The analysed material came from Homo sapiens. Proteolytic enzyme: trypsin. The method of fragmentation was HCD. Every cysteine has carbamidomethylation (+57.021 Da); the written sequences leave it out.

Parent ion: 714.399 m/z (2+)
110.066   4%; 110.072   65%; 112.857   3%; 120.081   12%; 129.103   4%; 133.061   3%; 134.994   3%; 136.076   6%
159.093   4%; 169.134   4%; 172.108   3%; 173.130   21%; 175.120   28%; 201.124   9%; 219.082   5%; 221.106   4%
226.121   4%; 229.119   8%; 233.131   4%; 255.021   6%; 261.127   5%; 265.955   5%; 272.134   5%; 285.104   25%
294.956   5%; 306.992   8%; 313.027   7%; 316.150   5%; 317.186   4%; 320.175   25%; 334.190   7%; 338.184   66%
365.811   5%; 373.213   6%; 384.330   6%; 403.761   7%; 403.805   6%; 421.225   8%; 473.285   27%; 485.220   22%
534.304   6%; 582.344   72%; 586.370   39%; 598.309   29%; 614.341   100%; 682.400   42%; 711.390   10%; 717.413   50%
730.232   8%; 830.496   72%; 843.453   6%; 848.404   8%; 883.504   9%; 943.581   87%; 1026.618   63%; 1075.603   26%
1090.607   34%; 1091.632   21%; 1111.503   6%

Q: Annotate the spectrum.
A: y1 +R at 175.12, y4 +ALN at 473.29, y5 +L at 586.37, y6 +M at 717.41, y7 +L at 830.50, y8 +L at 943.58, y9 +M(ox) at 1090.61, y10^2+ +H at 614.34, b2 +SL at 201.12, b3 +H at 338.18, b4 +M(ox) at 485.22, b5 +L at 598.31, b6 +L at 711.39, y2-17 at 272.13, y9-64 at 1026.62, y10-64^2+ at 582.34, b3-18 at 320.18, b4-64 at 421.23, b5-64 at 534.30, a2 at 173.13, precursor-64^2+ at 682.40, int(M(ox)L-28) at 233.13, int(M(ox)L) at 261.13, int(HM(ox)) at 285.10, imm. H at 110.07

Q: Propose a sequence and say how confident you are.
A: SLHM(ox)LLMLALNR
Chance of being right: 99%